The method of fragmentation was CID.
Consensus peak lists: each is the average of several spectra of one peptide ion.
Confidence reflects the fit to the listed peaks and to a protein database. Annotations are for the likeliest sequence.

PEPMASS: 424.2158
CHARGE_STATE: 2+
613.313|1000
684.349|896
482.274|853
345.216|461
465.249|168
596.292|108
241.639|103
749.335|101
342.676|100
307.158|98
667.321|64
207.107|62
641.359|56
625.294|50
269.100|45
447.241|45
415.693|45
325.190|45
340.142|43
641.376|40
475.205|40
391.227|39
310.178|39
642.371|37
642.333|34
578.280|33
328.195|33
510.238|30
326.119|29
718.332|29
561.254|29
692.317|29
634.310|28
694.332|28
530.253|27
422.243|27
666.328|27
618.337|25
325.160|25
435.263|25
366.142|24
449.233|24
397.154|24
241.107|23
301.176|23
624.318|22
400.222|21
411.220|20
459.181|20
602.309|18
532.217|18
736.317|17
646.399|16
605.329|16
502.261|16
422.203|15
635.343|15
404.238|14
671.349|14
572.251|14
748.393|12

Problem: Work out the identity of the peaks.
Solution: 345.216 = y(3) +GLR, 482.274 = y(4) +H, 241.639 = y(4)^2, 613.313 = y(5) +M, 307.158 = y(5)^2, 684.349 = y(6) +A, 342.676 = y(6)^2, 366.142 = b(3) +YAM, 328.195 = y(3)-NH3, 465.249 = y(4)-NH3, 596.292 = y(5)-NH3, 667.321 = y(6)-NH3, 207.107 = a(2), 415.693 = p-NH3^2, 241.107 = internal MH-CO, 269.100 = internal MH, 326.119 = internal MHG, 340.142 = internal AMH, 397.154 = internal AMHG

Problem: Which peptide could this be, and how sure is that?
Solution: YAMHGLR
How sure: fairly confident

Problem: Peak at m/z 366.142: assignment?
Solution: Assignment for m/z 366.142: b(3), i.e. the first 3 residues (YAM), charge 1+.

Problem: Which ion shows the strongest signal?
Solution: The peak at m/z 613.313 belongs to y(5), i.e. the last 5 residues (MHGLR), charge 1+.

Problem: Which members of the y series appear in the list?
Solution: y3, y4, y5 and y6.